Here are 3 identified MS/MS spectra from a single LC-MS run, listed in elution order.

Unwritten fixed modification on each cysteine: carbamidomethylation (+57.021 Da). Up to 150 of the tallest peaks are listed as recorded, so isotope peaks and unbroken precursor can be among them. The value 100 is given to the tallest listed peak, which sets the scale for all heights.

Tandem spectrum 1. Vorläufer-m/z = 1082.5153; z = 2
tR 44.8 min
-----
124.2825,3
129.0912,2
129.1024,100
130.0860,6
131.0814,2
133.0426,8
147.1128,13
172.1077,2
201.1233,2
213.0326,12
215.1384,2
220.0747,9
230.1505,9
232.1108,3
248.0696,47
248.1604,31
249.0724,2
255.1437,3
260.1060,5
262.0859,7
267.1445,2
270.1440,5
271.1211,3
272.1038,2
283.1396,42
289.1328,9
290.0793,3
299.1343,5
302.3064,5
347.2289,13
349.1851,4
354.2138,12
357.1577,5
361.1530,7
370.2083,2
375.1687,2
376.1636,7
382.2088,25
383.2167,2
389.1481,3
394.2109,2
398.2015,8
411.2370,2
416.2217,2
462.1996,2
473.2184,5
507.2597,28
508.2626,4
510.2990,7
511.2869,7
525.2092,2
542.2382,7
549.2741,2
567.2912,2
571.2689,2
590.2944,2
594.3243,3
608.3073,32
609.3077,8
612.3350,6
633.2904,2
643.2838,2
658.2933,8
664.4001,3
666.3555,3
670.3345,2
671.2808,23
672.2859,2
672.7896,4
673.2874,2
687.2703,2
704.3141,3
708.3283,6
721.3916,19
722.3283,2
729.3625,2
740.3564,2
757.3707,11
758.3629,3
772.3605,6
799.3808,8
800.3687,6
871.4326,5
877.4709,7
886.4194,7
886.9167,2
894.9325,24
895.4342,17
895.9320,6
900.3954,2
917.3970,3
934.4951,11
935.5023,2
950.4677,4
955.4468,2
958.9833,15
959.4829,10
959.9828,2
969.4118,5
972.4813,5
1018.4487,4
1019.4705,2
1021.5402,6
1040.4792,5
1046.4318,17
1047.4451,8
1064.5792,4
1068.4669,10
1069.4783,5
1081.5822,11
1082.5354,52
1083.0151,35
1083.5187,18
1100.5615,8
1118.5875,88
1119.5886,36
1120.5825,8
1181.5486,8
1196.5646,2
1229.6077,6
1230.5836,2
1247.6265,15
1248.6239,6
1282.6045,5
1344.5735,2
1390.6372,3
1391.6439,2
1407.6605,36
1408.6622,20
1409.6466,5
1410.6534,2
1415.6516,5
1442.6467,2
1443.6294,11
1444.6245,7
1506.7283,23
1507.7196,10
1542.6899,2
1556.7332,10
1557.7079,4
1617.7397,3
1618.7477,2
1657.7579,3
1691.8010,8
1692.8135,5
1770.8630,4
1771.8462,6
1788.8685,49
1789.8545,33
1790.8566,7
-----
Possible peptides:
  SCKPGQVCEPSGGVLTCVTK (prob. 99%)
Mods: only the fixed ones
Share of listed intensity explained: 73%
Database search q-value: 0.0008
Observed mass: 2163.016 Da
Order not shown by the fragments: S1-C2, G5-Q6
Assigned peaks: 129.10: y1-H2O | 130.09: y1-NH3 | 133.04: immonium C(cam) | 147.11: y1 | 201.12: internal-VT | 215.14: internal-LT | 220.07: a2 | 230.15: y2-H2O | 232.11: internal-VC-CO | 248.07: b2 | 248.16: y2 | 249.07: b2 isotope | 260.11: internal-VC | 262.09: internal-TC | 283.14: internal-PGQ | 289.13: internal-CK | 290.08: internal-CE | 299.13: internal-PSGG | 347.23: y3 | 357.16: internal-LTC-H2O | 361.15: internal-TCV | 375.17: internal-LTC | 376.16: b3 | 382.21: internal-PGQV | 389.15: internal-VCE | 398.20: internal-PSGGV | 411.24: internal-KPGQ | 462.20: internal-TCVT | 473.22: b4 | 507.26: y4 | 508.26: y4 isotope | 511.29: internal-PSGGVL | 542.24: internal-PGQVC | 590.29: y5-H2O | 608.31: y5 | 609.31: y5 isotope | 658.29: b6 | 671.28: internal-PGQVCE | 672.29: internal-PGQVCE isotope | 672.79: b13++ | 673.29: b13++ isotope | 721.39: y6 | 722.33: b14++ | 757.37: b7 | 877.47: y8 | 886.42: y17-NH3++ | 886.92: y17-NH3++ isotope | 894.93: y17++ | 895.43: y17++ isotope | 895.93: y17++ 2nd isotope | 900.40: b17-H2O++ | 917.40: b8 | 934.50: y9 | 935.50: y9 isotope | 950.47: y18-NH3++ | 958.98: y18++ | 959.48: y18++ isotope | 959.98: y18++ 2nd isotope | 1018.45: a9 | 1021.54: y10 | 1046.43: b9 | 1100.56: y11-H2O | 1118.59: y11 | 1119.59: y11 isotope | 1120.58: y11 2nd isotope | 1229.61: y12-H2O | 1230.58: y12-NH3 | 1247.63: y12 | 1248.62: y12 isotope | 1344.57: b13 | 1390.64: y13-NH3 | 1391.64: y13-NH3 isotope | 1407.66: y13 | 1408.66: y13 isotope | 1443.63: b14 | 1444.62: b14 isotope | 1506.73: y14 | 1507.72: y14 isotope | 1556.73: b15 | 1617.74: y15-NH3 | 1618.75: y15-NH3 isotope | 1657.76: b16 | 1691.80: y16 | 1692.81: y16 isotope | 1770.86: y17-H2O | 1771.85: y17-NH3 | 1788.87: y17

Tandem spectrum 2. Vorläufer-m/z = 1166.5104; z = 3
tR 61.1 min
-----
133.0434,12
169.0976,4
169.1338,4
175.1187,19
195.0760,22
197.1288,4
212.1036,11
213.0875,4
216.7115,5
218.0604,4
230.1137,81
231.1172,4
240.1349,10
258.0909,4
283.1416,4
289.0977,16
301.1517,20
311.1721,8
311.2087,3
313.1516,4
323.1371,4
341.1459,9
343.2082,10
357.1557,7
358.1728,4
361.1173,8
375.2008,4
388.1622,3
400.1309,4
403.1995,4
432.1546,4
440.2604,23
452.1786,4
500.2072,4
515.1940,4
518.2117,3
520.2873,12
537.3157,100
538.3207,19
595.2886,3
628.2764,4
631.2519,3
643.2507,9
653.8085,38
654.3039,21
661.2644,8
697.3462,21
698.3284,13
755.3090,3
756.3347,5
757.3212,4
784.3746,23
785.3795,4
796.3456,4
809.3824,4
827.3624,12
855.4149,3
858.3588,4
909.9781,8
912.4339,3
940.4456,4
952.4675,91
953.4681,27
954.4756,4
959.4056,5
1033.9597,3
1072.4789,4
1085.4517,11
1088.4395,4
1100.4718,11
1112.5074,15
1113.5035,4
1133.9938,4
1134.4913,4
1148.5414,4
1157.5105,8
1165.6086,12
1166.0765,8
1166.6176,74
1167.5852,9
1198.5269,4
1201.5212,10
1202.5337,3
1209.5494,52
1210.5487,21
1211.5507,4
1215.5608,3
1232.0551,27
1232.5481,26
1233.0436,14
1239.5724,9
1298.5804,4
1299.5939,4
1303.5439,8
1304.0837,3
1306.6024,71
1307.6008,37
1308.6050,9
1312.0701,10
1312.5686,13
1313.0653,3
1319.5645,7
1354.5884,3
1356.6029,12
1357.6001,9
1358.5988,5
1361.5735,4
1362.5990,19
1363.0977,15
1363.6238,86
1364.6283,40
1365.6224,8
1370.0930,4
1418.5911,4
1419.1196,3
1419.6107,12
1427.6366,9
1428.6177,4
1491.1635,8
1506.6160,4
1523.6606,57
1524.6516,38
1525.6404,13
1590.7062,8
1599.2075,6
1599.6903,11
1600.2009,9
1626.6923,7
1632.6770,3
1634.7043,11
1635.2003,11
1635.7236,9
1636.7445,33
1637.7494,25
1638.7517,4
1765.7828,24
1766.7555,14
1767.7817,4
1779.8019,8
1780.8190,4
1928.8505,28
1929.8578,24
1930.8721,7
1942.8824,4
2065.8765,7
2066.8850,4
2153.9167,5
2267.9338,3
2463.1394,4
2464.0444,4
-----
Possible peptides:
  TQAGCE(me)ITCPVNSHYELCGPPCPASCPPPAR (prob. 90%)
Mods: methylation on E6
Share of listed intensity explained: 72%
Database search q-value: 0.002
Taxon: Mus musculus
Observed mass: 3496.509 Da
Order not shown by the fragments: T1-Q2, C5-E6, P10-V11, N12-H14
Assigned peaks: 133.04: immonium C(cam) | 169.10: internal-PA | 169.13: internal-PV-CO | 175.12: y1 | 197.13: internal-PV | 212.10: b2-H2O | 213.09: b2-NH3 | 218.06: internal-GC | 230.11: b2 | 231.12: b2 isotope | 258.09: internal-CP | 283.14: b3-H2O | 289.10: internal-AGC | 301.15: b3 | 311.17: internal-PVN | 341.15: b4-NH3 | 343.21: y3 | 358.17: b4 | 361.12: internal-GCE(me) | 388.16: internal-SHY | 432.15: internal-AGCE(me) | 440.26: y4 | 520.29: y5-NH3 | 537.32: y5 | 538.32: y5 isotope | 643.25: b6-H2O | 653.81: y12++ | 661.26: b6 | 697.35: y6 | 698.33: internal-PVNSHY | 756.33: b7-H2O | 757.32: b7-NH3 | 784.37: y7 | 785.38: y7 isotope | 855.41: y8 | 858.36: b8-NH3 | 952.47: y9 | 953.47: y9 isotope | 954.48: y9 2nd isotope | 1112.51: y10 | 1113.50: y10 isotope | 1133.99: y20++ | 1134.49: y20++ isotope | 1209.55: y11 | 1210.55: y11 isotope | 1211.55: y11 2nd isotope | 1232.06: y22++ | 1232.55: y22++ isotope | 1233.04: y22++ 2nd isotope | 1303.54: y23-NH3++ | 1306.60: y12 | 1307.60: y12 isotope | 1308.61: y12 2nd isotope | 1312.07: y23++ | 1312.57: y23++ isotope | 1313.07: y23++ 2nd isotope | 1362.60: y24++ | 1363.10: y24++ isotope | 1363.62: y13 | 1364.63: y13 isotope | 1365.62: y13 2nd isotope | 1419.12: y25++ | 1506.62: y14-NH3 | 1523.66: y14 | 1524.65: y14 isotope | 1599.21: y28++ | 1626.69: b29++ | 1634.70: y29++ | 1635.20: y29++ isotope | 1636.74: y15 | 1637.75: y15 isotope | 1638.75: y15 2nd isotope | 1765.78: y16 | 1928.85: y17 | 1929.86: y17 isotope | 1930.87: y17 2nd isotope

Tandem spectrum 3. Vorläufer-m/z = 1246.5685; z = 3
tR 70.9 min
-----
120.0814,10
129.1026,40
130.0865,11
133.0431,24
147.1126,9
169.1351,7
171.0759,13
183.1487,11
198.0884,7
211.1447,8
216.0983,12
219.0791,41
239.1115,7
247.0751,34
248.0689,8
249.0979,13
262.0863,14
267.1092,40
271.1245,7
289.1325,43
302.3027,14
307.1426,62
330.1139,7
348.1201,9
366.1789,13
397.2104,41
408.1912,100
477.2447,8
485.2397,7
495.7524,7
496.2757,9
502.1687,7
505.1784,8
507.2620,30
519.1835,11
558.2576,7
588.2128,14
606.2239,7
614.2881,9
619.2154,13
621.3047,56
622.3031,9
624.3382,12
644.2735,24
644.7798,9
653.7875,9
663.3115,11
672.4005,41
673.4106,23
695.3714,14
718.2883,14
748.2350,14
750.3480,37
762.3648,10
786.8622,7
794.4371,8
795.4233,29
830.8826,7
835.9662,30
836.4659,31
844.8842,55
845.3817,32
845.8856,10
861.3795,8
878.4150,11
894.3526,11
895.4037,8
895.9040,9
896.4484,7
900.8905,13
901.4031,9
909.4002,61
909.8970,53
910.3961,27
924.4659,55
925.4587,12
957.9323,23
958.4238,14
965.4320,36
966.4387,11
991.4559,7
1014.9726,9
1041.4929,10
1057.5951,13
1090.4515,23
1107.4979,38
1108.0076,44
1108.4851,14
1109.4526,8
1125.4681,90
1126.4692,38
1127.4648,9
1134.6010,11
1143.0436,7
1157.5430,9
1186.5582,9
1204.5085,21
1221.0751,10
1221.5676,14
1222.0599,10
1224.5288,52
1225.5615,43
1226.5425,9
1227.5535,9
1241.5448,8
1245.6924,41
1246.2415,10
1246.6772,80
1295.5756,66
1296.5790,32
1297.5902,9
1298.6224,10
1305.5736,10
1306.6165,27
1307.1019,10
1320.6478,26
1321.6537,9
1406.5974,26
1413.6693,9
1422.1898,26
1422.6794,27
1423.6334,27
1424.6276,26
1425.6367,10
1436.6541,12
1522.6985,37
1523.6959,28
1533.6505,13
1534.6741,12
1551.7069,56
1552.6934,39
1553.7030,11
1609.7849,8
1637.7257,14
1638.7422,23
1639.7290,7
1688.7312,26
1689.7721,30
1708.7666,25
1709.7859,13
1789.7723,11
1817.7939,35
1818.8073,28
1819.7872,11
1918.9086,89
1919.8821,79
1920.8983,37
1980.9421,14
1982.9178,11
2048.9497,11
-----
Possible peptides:
  DMTNGSCKPVNTFVHEPLADVQAVCSQENVTCK with an M+2 precursor (prob. 99%)
Mods: only the fixed ones
Share of listed intensity explained: 64%
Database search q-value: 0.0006
Observed mass: 3736.684 Da (M+2 peak)
Order not shown by the fragments: D1-M2, N4-G5, C7-K8, P9-V10, F13-V14
Assigned peaks: 120.08: immonium F | 129.10: y1-H2O | 130.09: y1-NH3 | 133.04: immonium C(cam) | 147.11: y1 | 183.15: internal-PL-CO | 198.09: internal-TN-H2O | 211.14: internal-PL | 216.10: internal-TN | 219.08: a2 | 247.08: b2 | 248.07: internal-SC | 249.10: internal-HE-H2O | 262.09: internal-TC | 267.11: internal-HE | 289.13: y2-H2O | 307.14: y2 | 330.11: b3-H2O | 348.12: b3 | 366.18: internal-VHE | 397.21: internal-PLAD | 408.19: y3 | 477.24: internal-HEPL | 496.28: internal-PLADV | 502.17: b5-NH3 | 507.26: y4 | 519.18: b5 | 588.21: b6-H2O | 606.22: b6 | 621.30: y5 | 622.30: y5 isotope | 624.34: internal-PLADVQ | 644.27: b12-H2O++ | 644.78: b12-H2O++ isotope | 718.29: b13-NH3++ | 748.24: b7-H2O | 750.35: y6 | 844.88: b15++ | 845.38: b15++ isotope | 845.89: b15++ 2nd isotope | 861.38: y7-NH3 | 878.42: y7 | 894.35: b8 | 900.89: b16-NH3++ | 909.40: b16++ | 909.90: b16++ isotope | 910.40: b16++ 2nd isotope | 957.93: b17++ | 965.43: y8 | 966.44: y8 isotope | 1041.49: b19-NH3++ | 1090.45: b10 | 1107.50: b20++ | 1108.01: b20++ isotope | 1125.47: y9 | 1126.47: y9 isotope | 1127.46: y9 2nd isotope | 1204.51: b11 | 1221.08: b22++ | 1221.57: b22++ isotope | 1222.06: b22++ 2nd isotope | 1224.53: y10 | 1295.58: y11 | 1296.58: y11 isotope | 1297.59: y11 2nd isotope | 1305.57: b12 | 1406.60: y12-NH3 | 1423.63: y12 | 1424.63: y12 isotope | 1425.64: y12 2nd isotope | 1522.70: y13 | 1523.70: a14 | 1534.67: b14-NH3 | 1551.71: b14 | 1637.73: y14 | 1638.74: y14 isotope | 1688.73: b15 | 1708.77: y15 | 1817.79: b16 | 1818.81: b16 isotope | 1918.91: y17

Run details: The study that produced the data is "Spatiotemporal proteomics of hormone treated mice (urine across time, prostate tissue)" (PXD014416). The sample is from Mus musculus. Sample conditions: material: prostate; treatment: untreated; time: 8 weeks. Digested with trypsin. These are HCD spectra acquired on Q Exactive.